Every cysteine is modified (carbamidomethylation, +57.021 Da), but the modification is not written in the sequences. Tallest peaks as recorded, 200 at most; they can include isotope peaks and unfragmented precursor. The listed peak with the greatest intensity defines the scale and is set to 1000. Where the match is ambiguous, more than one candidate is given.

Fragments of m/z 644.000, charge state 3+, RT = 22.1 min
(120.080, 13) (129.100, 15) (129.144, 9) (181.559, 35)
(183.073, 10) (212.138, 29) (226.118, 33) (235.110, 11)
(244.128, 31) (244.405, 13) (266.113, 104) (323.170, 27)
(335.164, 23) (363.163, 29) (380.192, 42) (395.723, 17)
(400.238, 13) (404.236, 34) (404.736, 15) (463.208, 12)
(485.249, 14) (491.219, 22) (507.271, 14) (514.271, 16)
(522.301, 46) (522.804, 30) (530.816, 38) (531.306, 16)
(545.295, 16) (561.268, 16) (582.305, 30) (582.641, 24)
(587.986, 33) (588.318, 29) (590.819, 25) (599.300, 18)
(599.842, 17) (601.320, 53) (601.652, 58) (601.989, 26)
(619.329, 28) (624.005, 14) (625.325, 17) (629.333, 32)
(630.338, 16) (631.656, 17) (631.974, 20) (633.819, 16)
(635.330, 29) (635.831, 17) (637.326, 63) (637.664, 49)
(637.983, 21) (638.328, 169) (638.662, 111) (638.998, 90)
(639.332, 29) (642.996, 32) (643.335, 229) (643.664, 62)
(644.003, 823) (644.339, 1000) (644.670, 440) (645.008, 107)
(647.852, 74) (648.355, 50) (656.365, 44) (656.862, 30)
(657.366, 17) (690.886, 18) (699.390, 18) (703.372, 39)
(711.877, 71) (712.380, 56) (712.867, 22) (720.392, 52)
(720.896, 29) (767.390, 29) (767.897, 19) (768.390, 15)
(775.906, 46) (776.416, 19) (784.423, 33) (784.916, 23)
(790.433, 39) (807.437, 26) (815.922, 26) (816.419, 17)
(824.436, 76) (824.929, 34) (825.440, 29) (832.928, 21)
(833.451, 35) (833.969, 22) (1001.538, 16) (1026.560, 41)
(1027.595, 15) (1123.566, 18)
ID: [-17.0265]-QGPPQQGGHPRPPRGRPQ
Confidence: good, 90%
PTMs: cyclisation to pyroglutamate on the N-terminus; Share of listed intensity explained: 71%; Backbone bonds with an ion: 9 of 17; Protein match: Salivary acidic proline-rich phosphoprotein 1/2 (PRH1, P02810); Position in protein: 109-126
Peak labels: y2 (244.13) | y3 (400.24) | y7^2 (404.24) | y9^2 (530.82) | y12^2 (656.37) | y13^2 (720.39) | y14^2 (784.42) | y16^3 (587.99) | b3 (266.11) | b4 (363.16) | b5 (491.22) | y2-18 (226.12) | y7-17 (790.43) | y7-17^2 (395.72) | y9-17^2 (522.30) | y10-17^2 (590.82) | y11-17^2 (619.33) | y12-17^2 (647.85) | y13-17^2 (711.88) | y14-17^2 (775.91) | y15-17^2 (824.44) | prec-17^3 (638.33) | prec^3 (644.00) | PPQ internal (323.17) | GPPQ internal (380.19) | y7^2 M+1 (404.74) | y9-17^2 M+1 (522.80) | y16^3 M+1 (588.32) | prec-17^3 M+1 (638.66) | prec-17^3 M+2 (639.00) | prec-17^3 M+3 (639.33) | prec^3 M+1 (644.34) | prec^3 M+2 (644.67) | prec^3 M+3 (645.01) | y12-17^2 M+1 (648.36) | y12^2 M+1 (656.86) | y12^2 M+2 (657.37) | y13-17^2 M+1 (712.38) | y13^2 M+1 (720.90)

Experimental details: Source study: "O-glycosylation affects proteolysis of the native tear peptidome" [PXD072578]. The sample material stems from Homo sapiens. The peptides went into the measurement without being digested by a protease. Spectra were acquired by HCD fragmentation; the instrument was Orbitrap Eclipse.